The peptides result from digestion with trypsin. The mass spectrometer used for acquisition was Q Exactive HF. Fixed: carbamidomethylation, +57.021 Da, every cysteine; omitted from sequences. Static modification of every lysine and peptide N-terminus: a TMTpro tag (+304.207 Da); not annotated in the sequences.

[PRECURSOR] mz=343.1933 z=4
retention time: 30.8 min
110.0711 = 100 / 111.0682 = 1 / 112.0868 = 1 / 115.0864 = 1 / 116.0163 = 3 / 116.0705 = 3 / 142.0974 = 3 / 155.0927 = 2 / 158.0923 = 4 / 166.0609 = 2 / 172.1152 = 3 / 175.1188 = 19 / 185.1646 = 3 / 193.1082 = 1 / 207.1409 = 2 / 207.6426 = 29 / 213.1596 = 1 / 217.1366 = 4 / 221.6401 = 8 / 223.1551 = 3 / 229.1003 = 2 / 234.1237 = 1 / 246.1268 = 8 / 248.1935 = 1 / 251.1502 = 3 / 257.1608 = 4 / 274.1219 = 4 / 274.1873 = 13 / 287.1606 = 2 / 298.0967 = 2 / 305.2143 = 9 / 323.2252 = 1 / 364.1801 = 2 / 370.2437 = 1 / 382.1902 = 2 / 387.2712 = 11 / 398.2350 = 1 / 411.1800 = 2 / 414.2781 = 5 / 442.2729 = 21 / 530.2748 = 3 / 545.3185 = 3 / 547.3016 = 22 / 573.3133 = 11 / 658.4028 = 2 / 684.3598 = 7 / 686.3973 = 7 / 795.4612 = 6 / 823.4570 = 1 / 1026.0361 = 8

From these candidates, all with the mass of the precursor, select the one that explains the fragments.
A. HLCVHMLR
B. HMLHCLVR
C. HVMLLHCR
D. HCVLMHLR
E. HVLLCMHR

Final answer: B, HMLHCLVR. Matched b and y ions stand at 3 for A, 11 for B, 3 for C, 3 for D and 3 for E.

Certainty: secure, 99%
Explained peaks: 110.07 = immonium H, 547.30 = y4+, 442.27 = b1+, 175.12 = y1+, 274.19 = y2+, 387.27 = y3+, 573.31 = b2+, 305.21 = intact tag, 246.13 = CL-CO internal, 221.64 = b1++, 686.40 = b3+, 684.36 = y5+, 795.46 = a4+, 414.28 = a1+, 257.16 = y2-NH3+, 274.12 = CL internal, 158.09 = y1-NH3+, 223.16 = LH-CO internal, 530.27 = y4-NH3+, 545.32 = a2+, 185.16 = LV-CO internal, 251.15 = LH internal, 298.10 = HC internal, 658.40 = a3+, 382.19 = MLH internal, 411.18 = LHC internal, 287.16 = b2++, 112.09 = immonium R-NH3, 823.46 = b4+, 370.24 = y3-NH3+, 213.16 = LV internal